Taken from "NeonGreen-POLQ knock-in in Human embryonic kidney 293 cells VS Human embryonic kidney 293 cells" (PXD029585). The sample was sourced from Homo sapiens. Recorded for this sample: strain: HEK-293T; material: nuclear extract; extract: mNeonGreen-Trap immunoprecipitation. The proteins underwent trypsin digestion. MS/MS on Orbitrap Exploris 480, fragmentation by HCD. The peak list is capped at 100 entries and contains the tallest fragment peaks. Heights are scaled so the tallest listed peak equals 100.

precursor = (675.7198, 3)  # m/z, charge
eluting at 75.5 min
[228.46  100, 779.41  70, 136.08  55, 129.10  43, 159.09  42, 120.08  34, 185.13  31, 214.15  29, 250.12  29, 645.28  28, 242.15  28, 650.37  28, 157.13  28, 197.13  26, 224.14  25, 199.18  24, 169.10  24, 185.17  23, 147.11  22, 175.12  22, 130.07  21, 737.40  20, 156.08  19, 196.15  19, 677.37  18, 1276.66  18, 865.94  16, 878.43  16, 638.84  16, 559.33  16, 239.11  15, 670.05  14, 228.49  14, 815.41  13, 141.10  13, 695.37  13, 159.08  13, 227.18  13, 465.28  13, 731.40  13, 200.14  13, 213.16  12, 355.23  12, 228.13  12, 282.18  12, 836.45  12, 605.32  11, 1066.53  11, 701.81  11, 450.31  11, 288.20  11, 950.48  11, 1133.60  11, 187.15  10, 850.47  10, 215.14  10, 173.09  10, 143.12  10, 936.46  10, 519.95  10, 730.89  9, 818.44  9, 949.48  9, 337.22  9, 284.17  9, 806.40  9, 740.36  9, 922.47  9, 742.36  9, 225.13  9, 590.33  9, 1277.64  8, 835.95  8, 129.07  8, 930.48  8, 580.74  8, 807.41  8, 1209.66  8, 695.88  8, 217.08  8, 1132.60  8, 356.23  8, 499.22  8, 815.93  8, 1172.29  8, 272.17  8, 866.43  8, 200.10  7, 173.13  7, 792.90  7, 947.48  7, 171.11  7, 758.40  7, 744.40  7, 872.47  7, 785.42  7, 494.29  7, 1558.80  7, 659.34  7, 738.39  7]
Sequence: QLILPALGSGKEELNLVCK
How sure: confident, 99%
Not ruled out: none
Modifications: none
Calculated mass: 2024.1340 Da
Error: +1.8 ppm
Intensity explained: 25%
Bond coverage: 11 of 18
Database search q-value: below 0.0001
Observed mass: 2024.138 Da
Identified fragments:
129.10,y1-H2O
147.11,y1
214.15,a2
224.14,b2-H2O
225.13,b2-NH3
242.15,b2
250.12,y2
282.18,internal LPA
337.22,b3-H2O
355.23,b3
450.31,b4-H2O
695.37,y13++
730.89,y14++
779.41,y15++
818.44,y7
835.95,y16++
836.45,y16++ isotope
947.48,y8
1132.60,y10
1133.60,y10 isotope
1276.66,y12